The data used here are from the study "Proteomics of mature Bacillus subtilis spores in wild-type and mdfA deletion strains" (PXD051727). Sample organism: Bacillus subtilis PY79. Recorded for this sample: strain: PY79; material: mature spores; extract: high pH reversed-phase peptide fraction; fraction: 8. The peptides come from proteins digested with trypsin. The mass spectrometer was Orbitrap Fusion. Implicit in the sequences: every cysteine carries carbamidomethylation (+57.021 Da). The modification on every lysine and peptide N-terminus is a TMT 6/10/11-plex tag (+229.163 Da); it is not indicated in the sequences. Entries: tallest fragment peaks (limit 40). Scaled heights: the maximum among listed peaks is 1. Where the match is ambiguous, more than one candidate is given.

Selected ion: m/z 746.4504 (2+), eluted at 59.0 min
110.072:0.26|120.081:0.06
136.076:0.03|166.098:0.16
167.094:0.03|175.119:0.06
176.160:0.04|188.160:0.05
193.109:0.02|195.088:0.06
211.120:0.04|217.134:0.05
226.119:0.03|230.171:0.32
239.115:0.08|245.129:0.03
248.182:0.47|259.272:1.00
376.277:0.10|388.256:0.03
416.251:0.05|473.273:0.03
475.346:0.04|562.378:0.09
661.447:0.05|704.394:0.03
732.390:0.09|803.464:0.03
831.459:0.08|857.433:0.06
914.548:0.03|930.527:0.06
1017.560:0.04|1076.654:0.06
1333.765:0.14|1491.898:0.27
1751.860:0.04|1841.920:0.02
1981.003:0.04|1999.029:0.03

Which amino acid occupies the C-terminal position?
Lysine (K)

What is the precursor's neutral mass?
It is 1490.886 Da, since (m/z − 1.00728) × 2 gives that value.

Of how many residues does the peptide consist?
Residue count: 10.

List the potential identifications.
WGTGTVVSVK
Conf.: 0.99

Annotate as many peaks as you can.
230.171 whole tag, 376.277 y(1), 388.256 a(1), 416.251 b(1), 473.273 b(2), 475.346 y(2), 562.378 y(3), 661.447 y(4), 704.394 a(5), 732.390 b(5), 803.464 a(6), 831.459 b(6), 930.527 b(7), 1017.560 b(8), 1076.654 y(9), 1491.898 p

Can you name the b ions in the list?
b1, b2, b5, b6, b7 and b8.

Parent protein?
ATP-dependent DNA helicase PcrA (pcrA, O34580), residues 699 to 708.